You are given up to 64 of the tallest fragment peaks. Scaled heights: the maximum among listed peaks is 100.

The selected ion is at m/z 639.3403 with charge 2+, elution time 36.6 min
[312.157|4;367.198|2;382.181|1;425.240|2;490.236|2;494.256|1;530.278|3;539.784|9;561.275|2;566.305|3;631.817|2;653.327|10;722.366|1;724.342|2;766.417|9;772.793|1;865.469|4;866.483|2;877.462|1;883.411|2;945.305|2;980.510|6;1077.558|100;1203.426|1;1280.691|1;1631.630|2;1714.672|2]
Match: SIPDVLSQAGYK (very high)
Modifications: none
Monoisotopic mass: 1276.6663 Da
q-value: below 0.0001
Neutral mass: 1276.666 Da
Residues the ladder does not order: S1-I2, S7-A9, G10-K12
Peak annotations: 367.198 = y3, 653.327 = y6, 766.417 = y7, 865.469 = y8, 980.510 = y9, 1077.558 = y10, 530.278 = y10-H2O²⁺, 494.256 = b5-H2O, 312.157 = PDV internal, 425.240 = IPDV internal

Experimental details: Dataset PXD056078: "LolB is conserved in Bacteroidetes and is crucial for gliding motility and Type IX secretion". The sample derives from Flavobacterium johnsoniae. Enzyme: trypsin. Acquisition instrument: timsTOF Pro.